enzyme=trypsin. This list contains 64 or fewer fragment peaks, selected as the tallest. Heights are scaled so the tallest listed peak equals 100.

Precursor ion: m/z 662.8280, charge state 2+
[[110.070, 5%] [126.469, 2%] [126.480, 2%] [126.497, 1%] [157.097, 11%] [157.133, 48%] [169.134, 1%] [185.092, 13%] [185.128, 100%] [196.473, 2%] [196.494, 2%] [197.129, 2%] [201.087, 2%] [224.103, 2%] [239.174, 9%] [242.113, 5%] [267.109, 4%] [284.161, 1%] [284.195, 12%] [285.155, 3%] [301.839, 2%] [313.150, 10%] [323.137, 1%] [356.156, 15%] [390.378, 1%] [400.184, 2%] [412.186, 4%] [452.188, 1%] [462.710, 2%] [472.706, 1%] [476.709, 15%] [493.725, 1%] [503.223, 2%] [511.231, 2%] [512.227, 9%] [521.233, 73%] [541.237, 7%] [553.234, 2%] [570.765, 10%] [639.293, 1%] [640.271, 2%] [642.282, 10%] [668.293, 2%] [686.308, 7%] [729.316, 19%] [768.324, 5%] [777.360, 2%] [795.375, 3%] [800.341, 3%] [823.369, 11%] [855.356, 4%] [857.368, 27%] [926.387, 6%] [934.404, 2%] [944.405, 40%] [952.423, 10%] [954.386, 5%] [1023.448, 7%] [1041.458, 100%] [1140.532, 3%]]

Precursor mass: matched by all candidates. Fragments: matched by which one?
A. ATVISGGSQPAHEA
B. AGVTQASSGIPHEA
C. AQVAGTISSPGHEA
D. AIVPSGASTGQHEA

It is D, AIVPSGASTGQHEA. A count of matched b and y ions gives 1 for A, 1 for B, 1 for C and 14 for D.

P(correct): 0.99
Annotated peaks: 110.070: immonium H; 157.097: PS-CO internal; 157.133: a2; 169.134: VP-CO internal; 185.092: PS internal; 185.128: b2; 197.129: VP internal; 201.087: y2-H2O; 224.103: PSG-H2O internal; 242.113: PSG internal; 267.109: HE internal; 284.161: VPS internal; 284.195: b3; 313.150: PSGA internal; 356.156: y3; 400.184: PSGAS internal; 452.188: GQHE internal; 472.706: y10++; 512.227: y11-H2O++; 521.233: y11++; 541.237: y5; 570.765: y12++; 642.282: y6; 729.316: y7; 800.341: y8; 857.368: y9; 926.387: y10-H2O; 944.405: y10; 1023.448: y11-H2O; 1041.458: y11; 1140.532: y12